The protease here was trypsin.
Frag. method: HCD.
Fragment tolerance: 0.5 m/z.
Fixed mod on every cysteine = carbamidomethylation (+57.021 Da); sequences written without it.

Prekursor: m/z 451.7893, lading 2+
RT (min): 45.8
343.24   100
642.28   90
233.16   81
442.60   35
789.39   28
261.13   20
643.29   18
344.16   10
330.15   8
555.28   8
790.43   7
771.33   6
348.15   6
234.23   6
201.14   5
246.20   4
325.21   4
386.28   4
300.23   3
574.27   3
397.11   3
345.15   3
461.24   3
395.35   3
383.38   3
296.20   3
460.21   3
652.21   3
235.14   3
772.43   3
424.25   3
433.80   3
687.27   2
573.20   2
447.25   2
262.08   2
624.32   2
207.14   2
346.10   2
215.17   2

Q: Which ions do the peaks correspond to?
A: a2 at 233.16; y2 at 246.20; b2 at 261.13; y3-H2O at 325.21; b3-H2O at 330.15; y3 at 343.24; b3 at 348.15; y7++ at 395.35; y4-H2O at 424.25; precursor-H2O++ at 442.60; b4 at 461.24; y5 at 555.28; y6 at 642.28; y6 13C at 643.29; y7 at 789.39; y7 13C at 790.43

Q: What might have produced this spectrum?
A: LFSIVPVK (99%)

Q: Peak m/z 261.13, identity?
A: Identity of m/z 261.13: b2 - the first 2 residues (LF), charge 1+.